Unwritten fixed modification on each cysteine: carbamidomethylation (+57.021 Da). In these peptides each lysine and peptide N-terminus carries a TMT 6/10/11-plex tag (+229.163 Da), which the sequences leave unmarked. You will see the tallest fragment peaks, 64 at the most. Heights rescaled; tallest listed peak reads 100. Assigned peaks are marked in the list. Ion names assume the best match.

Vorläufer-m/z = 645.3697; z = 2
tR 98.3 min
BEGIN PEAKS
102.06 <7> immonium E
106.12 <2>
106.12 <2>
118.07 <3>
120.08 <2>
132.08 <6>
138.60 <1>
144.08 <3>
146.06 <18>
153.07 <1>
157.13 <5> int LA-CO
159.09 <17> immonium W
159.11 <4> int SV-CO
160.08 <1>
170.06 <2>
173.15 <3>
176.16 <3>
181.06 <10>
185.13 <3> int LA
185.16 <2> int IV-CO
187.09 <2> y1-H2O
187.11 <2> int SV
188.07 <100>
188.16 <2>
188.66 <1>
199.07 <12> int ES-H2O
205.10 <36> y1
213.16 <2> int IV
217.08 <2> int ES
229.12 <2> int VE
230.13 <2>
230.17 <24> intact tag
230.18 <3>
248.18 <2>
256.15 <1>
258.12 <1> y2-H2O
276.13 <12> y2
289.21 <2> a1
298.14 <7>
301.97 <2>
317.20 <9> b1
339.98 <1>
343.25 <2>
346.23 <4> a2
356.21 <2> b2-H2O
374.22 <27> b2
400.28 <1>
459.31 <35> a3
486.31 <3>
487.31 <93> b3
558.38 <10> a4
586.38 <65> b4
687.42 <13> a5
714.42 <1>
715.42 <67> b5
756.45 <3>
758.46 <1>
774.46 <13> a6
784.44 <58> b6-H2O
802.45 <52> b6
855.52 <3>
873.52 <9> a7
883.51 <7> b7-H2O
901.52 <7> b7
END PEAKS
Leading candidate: SGIVESVLAW (very strong, 99%)
Formula: C57[13C]4H97N12[15N]O17; Monoisotopic mass: 1288.7230 Da; Error: +1.4 ppm; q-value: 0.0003; Species: Drosophila melanogaster

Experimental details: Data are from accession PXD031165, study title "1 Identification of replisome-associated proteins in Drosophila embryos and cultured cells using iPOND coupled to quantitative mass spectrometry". The sample analysed here came from Drosophila melanogaster. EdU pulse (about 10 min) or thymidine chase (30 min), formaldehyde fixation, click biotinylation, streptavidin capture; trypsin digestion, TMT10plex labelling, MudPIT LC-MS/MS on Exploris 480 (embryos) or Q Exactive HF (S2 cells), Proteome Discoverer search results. Sample conditions: material: whole embryos; time: 3-5 h after egg laying (post-MZT); extract: iPOND streptavidin pull-down of EdU-labelled nascent chromatin; multiplexed conditions: EdU pulse and thymidine chase replicates. Enzyme: trypsin. These are HCD spectra.